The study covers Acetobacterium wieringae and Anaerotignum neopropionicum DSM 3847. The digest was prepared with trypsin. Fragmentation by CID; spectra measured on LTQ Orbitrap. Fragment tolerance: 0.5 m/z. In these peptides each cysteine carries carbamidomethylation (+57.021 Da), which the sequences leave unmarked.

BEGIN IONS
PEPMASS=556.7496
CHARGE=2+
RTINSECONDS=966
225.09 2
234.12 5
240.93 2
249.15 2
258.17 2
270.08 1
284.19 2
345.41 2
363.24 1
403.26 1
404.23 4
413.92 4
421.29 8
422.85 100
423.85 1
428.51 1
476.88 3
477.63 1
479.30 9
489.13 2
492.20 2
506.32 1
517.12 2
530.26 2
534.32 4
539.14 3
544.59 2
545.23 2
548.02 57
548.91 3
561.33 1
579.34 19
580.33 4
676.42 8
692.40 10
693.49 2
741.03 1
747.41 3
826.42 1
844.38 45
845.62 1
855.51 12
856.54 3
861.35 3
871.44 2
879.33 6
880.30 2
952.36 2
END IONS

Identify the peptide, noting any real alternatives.
CPYISEESK (prob. 99%)

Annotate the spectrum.
mz,ion
234.12,y2
404.23,b3-NH3
421.29,b3
476.88,y8 2+
534.32,b4
548.02,precursor-H2O 2+
579.34,y5
580.33,y5 iso1
692.40,y6
693.49,y6 iso1
855.51,y7
856.54,y7 iso1
861.35,b7-H2O
879.33,b7
880.30,b7 iso1